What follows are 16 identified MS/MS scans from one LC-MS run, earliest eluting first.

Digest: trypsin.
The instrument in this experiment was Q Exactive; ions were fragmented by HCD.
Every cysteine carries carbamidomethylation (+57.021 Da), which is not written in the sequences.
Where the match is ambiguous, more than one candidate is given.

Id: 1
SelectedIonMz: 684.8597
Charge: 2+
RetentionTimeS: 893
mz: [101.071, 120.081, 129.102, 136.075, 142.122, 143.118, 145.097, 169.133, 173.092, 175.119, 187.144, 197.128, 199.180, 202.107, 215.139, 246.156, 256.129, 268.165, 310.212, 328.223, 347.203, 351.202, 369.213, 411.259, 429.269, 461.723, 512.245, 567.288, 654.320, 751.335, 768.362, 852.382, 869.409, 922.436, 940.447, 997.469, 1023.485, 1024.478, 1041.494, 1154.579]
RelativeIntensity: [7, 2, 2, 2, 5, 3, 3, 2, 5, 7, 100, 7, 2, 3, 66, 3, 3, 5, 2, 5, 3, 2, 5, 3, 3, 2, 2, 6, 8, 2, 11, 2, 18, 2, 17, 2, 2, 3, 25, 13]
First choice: TIITATNSGYTAR - 99%
Fragment annotation: 136.075 [imm(Y)], 145.097 [TA-CO internal], 173.092 [TA internal], 175.119 [y1], 187.144 [a2], 197.128 [b2-H2O], 215.139 [b2], 246.156 [y2], 310.212 [b3-H2O], 328.223 [b3], 347.203 [y3], 411.259 [b4-H2O], 429.269 [b4], 461.723 [y9-H2O 2+], 512.245 [y10-H2O 2+], 567.288 [y5], 654.320 [y6], 751.335 [y7-NH3], 768.362 [y7], 852.382 [y8-NH3], 869.409 [y8], 922.436 [y9-H2O], 940.447 [y9], 1023.485 [y10-H2O], 1041.494 [y10], 1154.579 [y11]

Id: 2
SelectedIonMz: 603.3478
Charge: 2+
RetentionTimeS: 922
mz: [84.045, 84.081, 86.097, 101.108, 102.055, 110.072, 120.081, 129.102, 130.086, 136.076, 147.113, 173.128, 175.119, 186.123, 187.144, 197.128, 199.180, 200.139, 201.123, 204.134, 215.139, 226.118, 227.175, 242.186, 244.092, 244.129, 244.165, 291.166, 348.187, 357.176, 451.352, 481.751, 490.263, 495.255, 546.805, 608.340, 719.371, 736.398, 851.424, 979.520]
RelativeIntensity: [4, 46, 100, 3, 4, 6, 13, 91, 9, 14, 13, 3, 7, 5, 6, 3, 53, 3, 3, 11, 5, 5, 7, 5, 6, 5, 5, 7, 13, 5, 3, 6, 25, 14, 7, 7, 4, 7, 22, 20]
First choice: IIKDQLFGSGK - 99%
Fragment annotation: 84.045 [imm(Q-NH3)], 84.081 [imm(K-NH3)], 86.097 [imm(L/I)], 101.108 [imm(K)], 120.081 [imm(F)], 129.102 [y1-H2O], 130.086 [y1-NH3], 147.113 [y1], 186.123 [y2-H2O], 199.180 [a2], 204.134 [y2], 227.175 [b2], 242.186 [IK internal], 244.092 [DQ internal], 244.129 [KD internal], 291.166 [y3], 348.187 [y4], 357.176 [DQL internal], 481.751 [y9-NH3 2+], 490.263 [y9 2+], 495.255 [y5], 546.805 [y10 2+], 608.340 [y6], 719.371 [y7-NH3], 736.398 [y7], 851.424 [y8], 979.520 [y9]

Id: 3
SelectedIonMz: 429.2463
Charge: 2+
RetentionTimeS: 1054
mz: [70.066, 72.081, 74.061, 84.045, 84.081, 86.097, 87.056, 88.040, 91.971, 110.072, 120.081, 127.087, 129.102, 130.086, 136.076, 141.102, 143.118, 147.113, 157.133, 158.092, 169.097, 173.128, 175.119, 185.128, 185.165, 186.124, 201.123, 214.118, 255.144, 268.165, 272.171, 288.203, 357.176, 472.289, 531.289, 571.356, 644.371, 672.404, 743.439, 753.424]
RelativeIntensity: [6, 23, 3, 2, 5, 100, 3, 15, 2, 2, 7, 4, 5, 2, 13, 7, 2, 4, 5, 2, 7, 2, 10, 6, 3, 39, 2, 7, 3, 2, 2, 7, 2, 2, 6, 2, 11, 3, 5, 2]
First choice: NVLNELR - 95%
Fragment annotation: 72.081 [imm(V)], 84.045 [imm(E-H2O)], 86.097 [imm(L/I)], 87.056 [a1], 158.092 [y1-NH3], 175.119 [y1], 186.124 [a2], 214.118 [b2], 288.203 [y2], 357.176 [LNE internal], 531.289 [y4], 644.371 [y5], 743.439 [y6]

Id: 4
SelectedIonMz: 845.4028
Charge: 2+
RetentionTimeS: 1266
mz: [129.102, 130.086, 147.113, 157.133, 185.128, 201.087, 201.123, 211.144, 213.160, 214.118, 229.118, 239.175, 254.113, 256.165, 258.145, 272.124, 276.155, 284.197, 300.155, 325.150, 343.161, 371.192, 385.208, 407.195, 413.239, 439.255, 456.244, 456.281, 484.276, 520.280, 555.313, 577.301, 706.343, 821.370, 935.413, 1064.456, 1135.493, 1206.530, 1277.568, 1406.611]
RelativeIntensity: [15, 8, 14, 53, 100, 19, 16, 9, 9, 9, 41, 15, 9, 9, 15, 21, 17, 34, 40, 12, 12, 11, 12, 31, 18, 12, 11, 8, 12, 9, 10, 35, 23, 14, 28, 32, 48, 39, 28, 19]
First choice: ALVEAAAENDEGLMEK - 99%
Fragment annotation: 129.102 [y1-H2O], 130.086 [y1-NH3], 147.113 [y1], 157.133 [a2], 185.128 [b2], 201.087 [EA internal], 201.123 [VE-CO internal], 213.160 [LV internal], 214.118 [AAA internal], 229.118 [VE internal], 254.113 [EAA-H2O internal], 258.145 [y2-H2O], 272.124 [EAA internal], 276.155 [y2], 284.197 [b3], 300.155 [VEA internal], 343.161 [EAAA internal], 371.192 [VEAA internal], 407.195 [y3], 413.239 [b4], 456.281 [a5], 484.276 [b5], 520.280 [y4], 555.313 [b6], 577.301 [y5], 706.343 [y6], 821.370 [y7], 935.413 [y8], 1064.456 [y9], 1135.493 [y10], 1206.530 [y11], 1277.568 [y12], 1406.611 [y13]

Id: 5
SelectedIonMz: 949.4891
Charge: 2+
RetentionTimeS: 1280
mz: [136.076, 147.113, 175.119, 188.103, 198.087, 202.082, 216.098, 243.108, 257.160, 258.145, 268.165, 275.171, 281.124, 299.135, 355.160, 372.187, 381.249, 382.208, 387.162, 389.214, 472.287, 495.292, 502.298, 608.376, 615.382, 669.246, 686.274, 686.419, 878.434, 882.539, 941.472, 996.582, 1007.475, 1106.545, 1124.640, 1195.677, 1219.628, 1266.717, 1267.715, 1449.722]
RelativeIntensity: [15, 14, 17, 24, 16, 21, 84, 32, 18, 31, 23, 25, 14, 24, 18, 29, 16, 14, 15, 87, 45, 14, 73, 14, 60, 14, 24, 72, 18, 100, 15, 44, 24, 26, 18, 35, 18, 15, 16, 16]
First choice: NTTNSNAAQNPVALLNQK - 99%
Fragment annotation: 147.113 [y1], 188.103 [a2], 198.087 [b2-H2O], 202.082 [NS internal], 216.098 [b2], 243.108 [QN internal], 257.160 [y2-H2O], 258.145 [y2-NH3], 268.165 [PVA internal], 275.171 [y2], 299.135 [b3-H2O], 372.187 [y3-NH3], 381.249 [PVAL internal], 382.208 [NPVA internal], 387.162 [NSNA internal], 389.214 [y3], 502.298 [y4], 608.376 [PVALLN internal], 615.382 [y5], 686.274 [b7-NH3], 686.419 [y6], 882.539 [y8], 996.582 [y9], 1124.640 [y10], 1195.677 [y11], 1266.717 [y12], 1267.715 [y12 iso1]

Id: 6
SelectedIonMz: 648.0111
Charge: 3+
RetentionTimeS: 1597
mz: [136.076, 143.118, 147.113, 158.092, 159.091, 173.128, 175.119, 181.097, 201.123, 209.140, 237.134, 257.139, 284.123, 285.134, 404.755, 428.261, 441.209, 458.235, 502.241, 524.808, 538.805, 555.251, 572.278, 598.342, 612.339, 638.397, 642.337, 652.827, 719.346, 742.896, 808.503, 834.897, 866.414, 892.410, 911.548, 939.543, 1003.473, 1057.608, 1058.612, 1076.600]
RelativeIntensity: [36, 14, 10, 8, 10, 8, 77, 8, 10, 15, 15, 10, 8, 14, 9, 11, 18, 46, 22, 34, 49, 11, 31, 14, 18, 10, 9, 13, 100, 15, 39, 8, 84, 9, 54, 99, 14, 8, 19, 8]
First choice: GLTRPLIGMHFFNPADR - 99%
Fragment annotation: 143.118 [a2], 158.092 [y1-NH3], 175.119 [y1], 181.097 [y3 2+], 257.139 [HF-CO internal], 284.123 [PAD internal], 285.134 [HF internal], 404.755 [b8 2+], 428.261 [b4], 441.209 [y4-NH3], 458.235 [y4], 502.241 [y8 2+], 538.805 [b10 2+], 555.251 [y5-NH3], 572.278 [y5], 612.339 [b11 2+], 638.397 [b6], 642.337 [parent-NH3 3+], 719.346 [y6], 742.896 [b13 2+], 808.503 [b8], 866.414 [y7], 911.548 [a9], 939.543 [b9], 1003.473 [y8], 1076.600 [b10]

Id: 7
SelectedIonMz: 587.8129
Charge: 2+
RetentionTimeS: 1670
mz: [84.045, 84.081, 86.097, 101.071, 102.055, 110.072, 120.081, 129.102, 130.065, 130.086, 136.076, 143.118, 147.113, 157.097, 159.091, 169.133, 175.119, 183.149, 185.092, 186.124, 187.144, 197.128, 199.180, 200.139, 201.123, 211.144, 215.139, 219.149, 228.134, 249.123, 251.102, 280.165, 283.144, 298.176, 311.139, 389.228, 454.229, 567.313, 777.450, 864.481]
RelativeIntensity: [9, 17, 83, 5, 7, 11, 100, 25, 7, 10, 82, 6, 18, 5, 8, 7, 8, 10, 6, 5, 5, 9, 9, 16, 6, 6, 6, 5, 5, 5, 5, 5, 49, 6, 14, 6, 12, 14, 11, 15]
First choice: FYSPILGSYK - 99%
Fragment annotation: 84.081 [imm(K-NH3)], 86.097 [imm(L/I)], 120.081 [imm(F)], 129.102 [y1-H2O], 130.086 [y1-NH3], 136.076 [imm(Y)], 147.113 [y1], 157.097 [SP-CO internal], 183.149 [PI-CO internal], 185.092 [SP internal], 211.144 [PI internal], 251.102 [YS internal], 280.165 [SPI-H2O internal], 283.144 [a2], 298.176 [SPI internal], 311.139 [b2], 389.228 [y7 2+], 454.229 [y4], 567.313 [y5], 777.450 [y7], 864.481 [y8]

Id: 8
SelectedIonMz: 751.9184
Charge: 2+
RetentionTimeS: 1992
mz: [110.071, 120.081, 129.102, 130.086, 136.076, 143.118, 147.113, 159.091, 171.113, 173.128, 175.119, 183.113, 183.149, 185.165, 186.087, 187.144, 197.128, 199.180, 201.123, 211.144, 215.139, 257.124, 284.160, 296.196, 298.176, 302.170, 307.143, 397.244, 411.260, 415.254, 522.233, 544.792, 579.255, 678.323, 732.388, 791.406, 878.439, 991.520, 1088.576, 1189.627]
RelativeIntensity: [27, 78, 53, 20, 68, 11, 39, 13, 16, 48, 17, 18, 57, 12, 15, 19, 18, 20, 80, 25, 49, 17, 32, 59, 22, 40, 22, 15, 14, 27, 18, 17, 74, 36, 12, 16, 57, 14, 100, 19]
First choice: ISITPISLVGGSACK - 99%
Fragment annotation: 129.102 [y1-H2O], 130.086 [y1-NH3], 147.113 [y1], 173.128 [a2], 183.113 [b2-H2O], 183.149 [PI-CO internal], 187.144 [IT-CO internal], 197.128 [IT-H2O internal], 201.123 [b2], 211.144 [PI internal], 215.139 [IT internal], 284.160 [SIT-H2O internal], 296.196 [b3-H2O], 298.176 [PIS internal], 302.170 [SIT internal], 307.143 [y2], 397.244 [b4-H2O], 411.260 [PISL internal], 415.254 [b4], 522.233 [y5], 544.792 [y11 2+], 579.255 [y6], 678.323 [y7], 791.406 [y8], 878.439 [y9], 991.520 [y10], 1088.576 [y11], 1189.627 [y12]

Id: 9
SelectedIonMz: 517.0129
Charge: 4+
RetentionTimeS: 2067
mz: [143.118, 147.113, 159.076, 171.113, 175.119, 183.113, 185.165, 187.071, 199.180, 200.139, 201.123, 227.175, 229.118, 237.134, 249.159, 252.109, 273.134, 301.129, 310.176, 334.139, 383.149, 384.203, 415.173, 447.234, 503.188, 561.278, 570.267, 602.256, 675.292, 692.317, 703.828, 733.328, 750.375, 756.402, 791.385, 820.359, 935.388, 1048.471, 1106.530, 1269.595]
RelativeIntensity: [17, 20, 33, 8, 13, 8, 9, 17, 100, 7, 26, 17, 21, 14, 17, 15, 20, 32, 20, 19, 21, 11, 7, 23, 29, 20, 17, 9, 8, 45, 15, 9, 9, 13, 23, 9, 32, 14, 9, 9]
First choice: LIDAFVHYSDIVMNHYK - 99%
Fragment annotation: 147.113 [y1], 159.076 [DA-CO internal], 187.071 [DA internal], 199.180 [a2], 201.123 [ID-CO internal], 227.175 [b2], 229.118 [ID internal], 237.134 [VH internal], 252.109 [NH internal], 273.134 [HY-CO internal], 301.129 [HY internal], 310.176 [y2], 334.139 [DAF internal], 383.149 [MNH internal], 384.203 [FVH internal], 415.173 [NHY internal], 447.234 [y3], 503.188 [HYSD internal], 561.278 [y4], 675.292 [y5-NH3], 692.317 [y5], 703.828 [y11 2+], 791.385 [y6], 1106.530 [y9], 1269.595 [y10]

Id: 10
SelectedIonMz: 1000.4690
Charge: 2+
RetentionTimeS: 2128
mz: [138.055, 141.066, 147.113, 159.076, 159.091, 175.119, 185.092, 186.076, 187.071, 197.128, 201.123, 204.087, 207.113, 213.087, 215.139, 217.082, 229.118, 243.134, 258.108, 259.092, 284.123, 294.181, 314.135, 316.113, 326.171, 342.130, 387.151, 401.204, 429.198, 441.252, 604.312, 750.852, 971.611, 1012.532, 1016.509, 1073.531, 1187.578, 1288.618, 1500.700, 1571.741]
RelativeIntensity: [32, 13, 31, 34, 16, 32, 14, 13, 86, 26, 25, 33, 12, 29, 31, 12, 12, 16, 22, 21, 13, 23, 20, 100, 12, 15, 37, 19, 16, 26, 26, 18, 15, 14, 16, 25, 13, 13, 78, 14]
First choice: GEEIAPDTNGPESVYFFK - 99%
Fragment annotation: 147.113 [y1], 159.076 [a2], 185.092 [PD-CO internal], 187.071 [b2], 213.087 [PD internal], 215.139 [EI-CO internal], 217.082 [DT internal], 243.134 [EI internal], 259.092 [EE internal], 284.123 [APD internal], 294.181 [y2], 314.135 [PDT internal], 316.113 [b3], 401.204 [a4], 429.198 [b4], 441.252 [y3], 604.312 [y4], 750.852 [y13 2+], 1016.509 [y8], 1073.531 [y9], 1187.578 [y10], 1288.618 [y11], 1500.700 [y13], 1571.741 [y14]

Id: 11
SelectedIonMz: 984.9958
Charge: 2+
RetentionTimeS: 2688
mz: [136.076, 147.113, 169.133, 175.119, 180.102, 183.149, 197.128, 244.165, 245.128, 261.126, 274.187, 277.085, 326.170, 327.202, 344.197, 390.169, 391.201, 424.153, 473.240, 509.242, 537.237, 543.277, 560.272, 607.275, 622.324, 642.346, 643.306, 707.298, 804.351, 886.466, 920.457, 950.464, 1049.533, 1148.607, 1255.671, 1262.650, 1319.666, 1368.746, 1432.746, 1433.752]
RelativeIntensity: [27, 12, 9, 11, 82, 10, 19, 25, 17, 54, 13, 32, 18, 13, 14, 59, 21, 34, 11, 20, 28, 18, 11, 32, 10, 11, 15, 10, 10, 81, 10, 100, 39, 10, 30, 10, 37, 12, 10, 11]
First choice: LM[Oxidation]EFLGNVVPFVSEM[Oxidation]PK - 99%
Fragment annotation: 147.113 [y1], 197.128 [b2-CH4SO], 244.165 [y2], 245.128 [PF internal], 261.126 [b2], 277.085 [M[Oxidation]E internal], 326.170 [b3-CH4SO], 327.202 [y3-CH4SO], 344.197 [VPF internal], 390.169 [b3], 391.201 [y3], 424.153 [M[Oxidation]EF internal], 473.240 [b4-CH4SO], 509.242 [a4], 537.237 [b4], 543.277 [y5-CH4SO], 560.272 [PFVSE internal], 607.275 [y5], 642.346 [y6-CH4SO], 886.466 [y8-CH4SO], 920.457 [b8], 950.464 [y8], 1049.533 [y9], 1148.607 [y10], 1255.671 [y12-CH4SO], 1262.650 [y11], 1319.666 [y12], 1368.746 [y13-CH4SO], 1432.746 [y13], 1433.752 [y13 iso1]

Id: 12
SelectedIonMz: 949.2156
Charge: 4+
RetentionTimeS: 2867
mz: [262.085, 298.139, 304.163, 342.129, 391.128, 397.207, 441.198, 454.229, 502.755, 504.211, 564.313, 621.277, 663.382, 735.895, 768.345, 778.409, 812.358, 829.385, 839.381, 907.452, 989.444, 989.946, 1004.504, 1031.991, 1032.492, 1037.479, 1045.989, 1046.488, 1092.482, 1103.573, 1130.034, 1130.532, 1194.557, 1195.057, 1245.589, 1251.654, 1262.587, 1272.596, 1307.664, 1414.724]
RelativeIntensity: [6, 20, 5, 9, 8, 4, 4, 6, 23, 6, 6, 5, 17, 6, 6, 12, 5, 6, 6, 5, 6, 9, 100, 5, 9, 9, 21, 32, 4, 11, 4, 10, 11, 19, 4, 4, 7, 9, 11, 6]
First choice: GMNDALNIPHSINHYGADGLPAEVGFVPEDVFLER - 90%
Fragment annotation: 298.139 [PAE internal], 304.163 [y2], 342.129 [PED internal], 397.207 [PAEV internal], 441.198 [VPED internal], 454.229 [y7 2+], 502.755 [y8 2+], 564.313 [y4], 663.382 [y5], 778.409 [y6], 812.358 [b8-NH3], 829.385 [b8], 907.452 [y7], 989.444 [b19 2+], 989.946 [b19 2+ iso1], 1004.504 [y8], 1037.479 [b20-NH3 2+], 1045.989 [b20 2+], 1046.488 [b20 2+ iso1], 1103.573 [y9], 1130.034 [b22 2+], 1130.532 [b22 2+ iso1], 1194.557 [b23 2+], 1195.057 [b23 2+ iso1], 1272.596 [b25 2+], 1307.664 [y11]

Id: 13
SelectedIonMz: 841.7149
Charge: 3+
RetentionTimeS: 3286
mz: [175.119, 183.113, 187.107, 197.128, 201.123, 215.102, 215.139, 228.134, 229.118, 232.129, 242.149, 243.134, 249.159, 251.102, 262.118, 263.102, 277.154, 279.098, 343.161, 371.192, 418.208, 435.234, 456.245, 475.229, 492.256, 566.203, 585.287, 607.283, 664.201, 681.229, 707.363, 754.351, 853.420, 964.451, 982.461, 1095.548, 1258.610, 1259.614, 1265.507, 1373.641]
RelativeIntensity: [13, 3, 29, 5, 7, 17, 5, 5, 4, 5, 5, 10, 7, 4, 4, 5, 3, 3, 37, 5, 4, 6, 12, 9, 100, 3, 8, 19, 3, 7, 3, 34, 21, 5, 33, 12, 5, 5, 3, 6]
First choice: DVQLESGCNFDYIEVFDGPYR - 99%
Fragment annotation: 175.119 [y1], 187.107 [a2], 201.123 [EV-CO internal], 215.102 [b2], 215.139 [LE-CO internal], 228.134 [VQ internal], 229.118 [EV internal], 242.149 [QL internal], 243.134 [LE internal], 249.159 [YI-CO internal], 251.102 [DY-CO internal], 262.118 [NF internal], 263.102 [FD internal], 277.154 [YI internal], 279.098 [DY internal], 343.161 [b3], 371.192 [QLE internal], 418.208 [y3-NH3], 435.234 [y3], 456.245 [b4], 475.229 [y4-NH3], 492.256 [y4], 585.287 [b5], 607.283 [y5], 754.351 [y6], 853.420 [y7], 964.451 [y8-H2O], 982.461 [y8], 1095.548 [y9], 1258.610 [y10], 1259.614 [y10 iso1], 1265.507 [b11], 1373.641 [y11]

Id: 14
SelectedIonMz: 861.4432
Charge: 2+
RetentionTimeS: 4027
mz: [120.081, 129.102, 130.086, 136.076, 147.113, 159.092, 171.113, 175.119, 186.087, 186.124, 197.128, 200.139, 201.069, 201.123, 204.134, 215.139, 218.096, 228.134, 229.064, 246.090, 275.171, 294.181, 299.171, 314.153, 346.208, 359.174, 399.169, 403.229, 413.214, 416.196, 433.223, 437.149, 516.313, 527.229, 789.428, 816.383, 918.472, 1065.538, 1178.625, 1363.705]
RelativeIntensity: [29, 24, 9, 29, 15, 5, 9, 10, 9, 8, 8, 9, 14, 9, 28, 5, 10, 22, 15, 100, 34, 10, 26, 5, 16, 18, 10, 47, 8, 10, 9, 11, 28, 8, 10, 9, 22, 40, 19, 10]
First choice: MNLGQIFECILGAAGK - 99%
Fragment annotation: 120.081 [imm(F)], 129.102 [y1-H2O], 130.086 [y1-NH3], 147.113 [y1], 171.113 [LG internal], 186.087 [GQ internal], 186.124 [y2-H2O], 200.139 [NL-CO internal], 204.134 [y2], 218.096 [a2], 228.134 [NL internal], 229.064 [b2-NH3], 246.090 [b2], 275.171 [y3], 299.171 [LGQ internal], 346.208 [y4], 359.174 [b3], 399.169 [b4-NH3], 403.229 [y5], 413.214 [NLGQ internal], 416.196 [b4], 437.149 [FEC internal], 516.313 [y6], 527.229 [b5-NH3], 789.428 [y8], 918.472 [y9], 1065.538 [y10], 1178.625 [y11], 1363.705 [y13]

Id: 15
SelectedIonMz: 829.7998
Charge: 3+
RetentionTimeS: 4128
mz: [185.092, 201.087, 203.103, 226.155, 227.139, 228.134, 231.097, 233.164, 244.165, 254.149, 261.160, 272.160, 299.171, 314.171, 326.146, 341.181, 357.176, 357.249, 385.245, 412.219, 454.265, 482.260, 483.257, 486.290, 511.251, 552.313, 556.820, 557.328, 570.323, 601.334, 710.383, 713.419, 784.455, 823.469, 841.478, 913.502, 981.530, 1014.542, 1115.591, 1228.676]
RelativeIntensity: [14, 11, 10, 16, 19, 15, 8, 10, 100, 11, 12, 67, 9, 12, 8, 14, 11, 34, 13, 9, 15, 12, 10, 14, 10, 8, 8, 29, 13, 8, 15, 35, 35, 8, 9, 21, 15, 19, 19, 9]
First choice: SALLNAASISALFLTTEAGVAELPK - 99%
Fragment annotation: 185.092 [TT-H2O internal], 201.087 [EA internal], 203.103 [TT internal], 226.155 [y2-H2O], 227.139 [y2-NH3], 228.134 [LN internal], 231.097 [TE internal], 233.164 [LF-CO internal], 244.165 [y2], 254.149 [b3-H2O], 261.160 [LF internal], 272.160 [b3], 299.171 [LNA internal], 314.171 [AEL internal], 357.176 [EAGV internal], 357.249 [y3], 385.245 [b4], 482.260 [b5-NH3], 486.290 [y4], 552.313 [b6-H2O], 557.328 [y5], 570.323 [b6], 710.383 [b8-H2O], 713.419 [y7], 784.455 [y8], 823.469 [b9-H2O], 841.478 [b9], 913.502 [y9], 981.530 [b11-H2O], 1014.542 [y10], 1115.591 [y11], 1228.676 [y12]

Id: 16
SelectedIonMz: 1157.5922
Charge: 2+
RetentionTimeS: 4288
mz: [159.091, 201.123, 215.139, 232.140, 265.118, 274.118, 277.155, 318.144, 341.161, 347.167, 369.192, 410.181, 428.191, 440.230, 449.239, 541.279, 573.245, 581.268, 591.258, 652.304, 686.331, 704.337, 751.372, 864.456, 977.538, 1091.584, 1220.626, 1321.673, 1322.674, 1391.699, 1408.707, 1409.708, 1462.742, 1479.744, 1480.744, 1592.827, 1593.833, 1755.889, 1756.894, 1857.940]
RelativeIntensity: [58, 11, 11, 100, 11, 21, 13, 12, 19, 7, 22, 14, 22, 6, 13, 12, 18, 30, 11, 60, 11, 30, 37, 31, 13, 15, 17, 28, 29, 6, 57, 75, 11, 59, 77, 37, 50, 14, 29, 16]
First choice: LSWATYLASTENIIVASFDGR - 99%
Fragment annotation: 159.091 [imm(W)], 201.123 [b2], 232.140 [y2], 265.118 [TY internal], 274.118 [SW internal], 277.155 [YL internal], 347.167 [y3], 369.192 [b3-H2O], 440.230 [b4-H2O], 449.239 [ATYL internal], 541.279 [b5-H2O], 581.268 [y5], 652.304 [y6], 704.337 [b6-H2O], 751.372 [y7], 864.456 [y8], 977.538 [y9], 1091.584 [y10], 1220.626 [y11], 1321.673 [y12], 1322.674 [y12 iso1], 1408.707 [y13], 1409.708 [y13 iso1], 1479.744 [y14], 1480.744 [y14 iso1], 1592.827 [y15], 1593.833 [y15 iso1], 1755.889 [y16], 1756.894 [y16 iso1]